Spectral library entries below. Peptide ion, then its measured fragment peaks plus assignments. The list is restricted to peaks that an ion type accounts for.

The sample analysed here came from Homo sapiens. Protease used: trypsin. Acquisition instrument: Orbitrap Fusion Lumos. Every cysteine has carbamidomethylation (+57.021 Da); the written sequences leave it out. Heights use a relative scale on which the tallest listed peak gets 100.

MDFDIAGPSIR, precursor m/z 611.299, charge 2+
120.08 37 F immonium
129.07 3 AG internal
173.13 9 SI-CO internal
175.12 27 y1
183.11 5 SI-H2O internal
201.12 15 SI internal
219.08 11 a2
229.12 7 DI internal
235.11 10 DF-CO internal
247.07 44 b2
263.10 13 DF internal
378.13 15 DFD internal
394.14 7 b3
472.29 20 y4
509.17 23 b4
512.28 7 y5-NH3
529.31 57 y5
583.32 12 y6-NH3
600.35 100 y6
713.43 38 y7
828.45 39 y8
975.52 25 y9
1090.54 23 y10
Confidence in the match: 0.99